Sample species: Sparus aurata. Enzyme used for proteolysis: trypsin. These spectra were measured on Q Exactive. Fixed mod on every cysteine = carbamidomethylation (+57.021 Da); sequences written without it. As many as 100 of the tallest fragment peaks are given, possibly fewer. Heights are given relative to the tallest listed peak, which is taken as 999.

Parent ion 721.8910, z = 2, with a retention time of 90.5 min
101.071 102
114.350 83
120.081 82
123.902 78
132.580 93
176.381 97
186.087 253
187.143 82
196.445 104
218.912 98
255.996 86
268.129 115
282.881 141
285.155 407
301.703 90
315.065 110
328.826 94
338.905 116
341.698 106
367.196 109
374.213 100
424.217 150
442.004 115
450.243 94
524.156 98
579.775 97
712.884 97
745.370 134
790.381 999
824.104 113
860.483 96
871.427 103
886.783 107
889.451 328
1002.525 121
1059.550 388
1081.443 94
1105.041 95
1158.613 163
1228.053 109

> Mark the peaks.
790.381 (y7) | 285.155 (b3) | 1059.550 (y10) | 889.451 (y8) | 186.087 (b2) | 1158.613 (y11) | 424.217 (b5-NH3) | 1002.525 (y9) | 268.129 (b3-NH3) | 367.196 (b4-NH3) | 871.427 (y8-H2O) | 101.071 (a1) | 374.213 (y3) | 712.884 (precursor-H2O^2+) | 120.081 (imm(F))

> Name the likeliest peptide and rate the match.
1. QGVVGIVPGFDQAR (0.99)

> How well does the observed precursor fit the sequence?
The error is -0.2 ppm, given a calculated m/z of 721.8912.

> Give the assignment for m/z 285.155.
The m/z 285.155 peak is b3, meaning the first 3 residues (QGV), charge 1+.

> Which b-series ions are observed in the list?
b2 and b3.